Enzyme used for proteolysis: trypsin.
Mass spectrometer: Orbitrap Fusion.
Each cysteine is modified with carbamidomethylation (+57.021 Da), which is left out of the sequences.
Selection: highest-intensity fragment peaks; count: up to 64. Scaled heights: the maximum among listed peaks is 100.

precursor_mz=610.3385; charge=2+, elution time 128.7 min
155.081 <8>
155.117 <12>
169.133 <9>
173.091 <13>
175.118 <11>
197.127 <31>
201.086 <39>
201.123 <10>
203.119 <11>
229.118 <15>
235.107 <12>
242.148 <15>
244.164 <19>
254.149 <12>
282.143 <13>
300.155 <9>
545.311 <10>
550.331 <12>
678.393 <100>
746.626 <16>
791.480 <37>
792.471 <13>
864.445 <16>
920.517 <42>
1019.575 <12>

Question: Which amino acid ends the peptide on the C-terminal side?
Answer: R = arginine.

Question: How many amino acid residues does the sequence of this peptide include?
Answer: It contains 11 residues.

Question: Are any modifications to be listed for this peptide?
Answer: No, none.

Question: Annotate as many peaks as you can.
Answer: 175.118 = y1 +R | 550.331 = y4 +YVL | 678.393 = y6 +GA | 791.480 = y7 +L | 920.517 = y8 +E | 1019.575 = y9 +V | 201.086 = b2 +EA | 300.155 = b3 +V | 282.143 = b3-H2O | 173.091 = a2 | 201.123 = VE-CO internal | 229.118 = VE internal | 235.107 = AY internal | 242.148 = LGA internal

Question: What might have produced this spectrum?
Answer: EAVELGAYVLR
Match confidence: 0.99

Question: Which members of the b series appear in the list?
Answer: b2 and b3.